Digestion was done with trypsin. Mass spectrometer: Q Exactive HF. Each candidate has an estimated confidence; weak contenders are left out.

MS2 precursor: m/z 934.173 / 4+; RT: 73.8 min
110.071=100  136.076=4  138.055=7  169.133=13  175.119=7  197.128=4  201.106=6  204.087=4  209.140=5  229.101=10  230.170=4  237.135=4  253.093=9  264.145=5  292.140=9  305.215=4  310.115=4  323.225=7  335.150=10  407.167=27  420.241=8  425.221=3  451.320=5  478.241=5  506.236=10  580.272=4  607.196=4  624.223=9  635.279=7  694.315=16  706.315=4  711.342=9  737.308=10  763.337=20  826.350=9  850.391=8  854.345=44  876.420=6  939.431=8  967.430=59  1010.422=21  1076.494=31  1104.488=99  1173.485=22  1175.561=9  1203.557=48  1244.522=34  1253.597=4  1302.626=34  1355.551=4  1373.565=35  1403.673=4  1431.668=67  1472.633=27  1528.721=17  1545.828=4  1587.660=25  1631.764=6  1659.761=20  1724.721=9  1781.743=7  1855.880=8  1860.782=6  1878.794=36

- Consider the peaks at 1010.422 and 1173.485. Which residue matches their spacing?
  Observed 163.063, residue mass 163.063, matched to tyrosine (Y).

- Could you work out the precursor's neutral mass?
  Evaluating 4 × (m/z − 1.00728) gives 3732.663 Da.

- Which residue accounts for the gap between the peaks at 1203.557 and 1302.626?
  The gap amounts to 99.069; the matching residue is valine (V) at residue mass 99.068.

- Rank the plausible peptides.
  (tmtpro)-DC(cam)NC(cam)LHVVEPMPVPGHDVEAYC(cam)LLC(cam)EC(cam)R, probability 99%

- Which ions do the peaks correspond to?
  110.07 [imm H] | 136.08 [imm Y] | 169.13 [internal PV-CO] | 175.12 [y1+] | 197.13 [internal PV] | 201.11 [internal PM-CO] | 209.14 [internal HV-CO] | 229.10 [internal PM] | 237.14 [internal HV] | 253.09 [internal HD] | 292.14 [internal PGH] | 305.22 [whole tag] | 310.12 [internal GHD] | 335.15 [y2+] | 407.17 [internal PGHD] | 420.24 [b1+] | 425.22 [internal PMPV] | 506.24 [internal PGHDV] | 580.27 [b2+] | 607.20 [y4-NH3+] | 624.22 [y4+] | 635.28 [internal PGHDVE] | 694.32 [b3+] | 737.31 [y5+] | 826.35 [a4+] | 850.39 [y6+] | 854.35 [b4+] | 939.43 [a5+] | 967.43 [b5+] | 1010.42 [y7+] | 1076.49 [a6+] | 1104.49 [b6+] | 1173.49 [y8+] | 1175.56 [a7+] | 1203.56 [b7+] | 1244.52 [y9+] | 1302.63 [b8+] | 1355.55 [y10-H2O+] | 1373.57 [y10+] | 1403.67 [a9+] | 1431.67 [b9+] | 1472.63 [y11+] | 1528.72 [b10+] | 1587.66 [y12+] | 1631.76 [a11+] | 1659.76 [b11+] | 1724.72 [y13+] | 1781.74 [y14+] | 1855.88 [b13+] | 1860.78 [y15-H2O+] | 1878.79 [y15+]

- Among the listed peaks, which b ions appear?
  b1, b2, b3, b4, b5, b6, b7, b8, b9, b10, b11 and b13.

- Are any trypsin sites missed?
  No, none.

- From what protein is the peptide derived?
  Tmem9 protein (Tmem9, A6ICH5), residues 52 to 79.

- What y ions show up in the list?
  y1, y2, y4, y5, y6, y7, y8, y9, y10, y11, y12, y13, y14 and y15.